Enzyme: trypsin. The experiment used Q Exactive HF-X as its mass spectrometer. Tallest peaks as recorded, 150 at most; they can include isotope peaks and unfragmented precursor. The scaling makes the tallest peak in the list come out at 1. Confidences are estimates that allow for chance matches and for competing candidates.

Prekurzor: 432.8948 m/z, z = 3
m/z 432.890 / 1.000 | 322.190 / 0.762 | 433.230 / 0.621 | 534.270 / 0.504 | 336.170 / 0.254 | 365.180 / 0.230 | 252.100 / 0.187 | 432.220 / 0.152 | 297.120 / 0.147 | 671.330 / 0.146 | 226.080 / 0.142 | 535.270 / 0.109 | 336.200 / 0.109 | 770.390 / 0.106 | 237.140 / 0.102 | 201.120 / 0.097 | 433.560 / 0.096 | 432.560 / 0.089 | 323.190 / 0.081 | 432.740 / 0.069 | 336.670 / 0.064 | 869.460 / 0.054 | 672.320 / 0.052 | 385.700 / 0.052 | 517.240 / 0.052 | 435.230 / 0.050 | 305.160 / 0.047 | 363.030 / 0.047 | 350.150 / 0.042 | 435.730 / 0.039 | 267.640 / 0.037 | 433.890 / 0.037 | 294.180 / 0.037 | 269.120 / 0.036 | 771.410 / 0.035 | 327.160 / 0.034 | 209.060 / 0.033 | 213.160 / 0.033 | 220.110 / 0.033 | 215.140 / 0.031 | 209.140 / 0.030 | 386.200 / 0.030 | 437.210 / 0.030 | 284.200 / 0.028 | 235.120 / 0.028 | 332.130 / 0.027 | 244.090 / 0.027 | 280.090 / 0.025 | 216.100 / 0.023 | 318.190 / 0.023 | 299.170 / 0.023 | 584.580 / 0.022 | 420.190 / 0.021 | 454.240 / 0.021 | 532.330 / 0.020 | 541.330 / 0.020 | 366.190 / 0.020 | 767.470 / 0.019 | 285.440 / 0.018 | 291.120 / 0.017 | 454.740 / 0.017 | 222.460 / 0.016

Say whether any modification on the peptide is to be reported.
Nope.

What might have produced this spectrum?
ENAIVVHPDFR (confidence 99%)

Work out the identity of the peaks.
[(322.190, "y2"), (534.270, "y4"), (336.170, "y5++"), (297.120, "b3-H2O"), (671.330, "y5"), (226.080, "b2-H2O"), (535.270, "y4 isotope"), (336.200, "int VVH"), (770.390, "y6"), (323.190, "y2 isotope"), (336.670, "y5++ isotope"), (869.460, "y7"), (385.700, "y6++"), (517.240, "y4-NH3"), (435.230, "y7++"), (305.160, "y2-NH3"), (435.730, "y7++ isotope"), (267.640, "y4++"), (327.160, "y5-H2O++"), (213.160, "int IV"), (386.200, "y6++ isotope"), (437.210, "y3"), (235.120, "int HP"), (244.090, "b2"), (216.100, "a2"), (299.170, "int NAI"), (420.190, "y3-NH3")]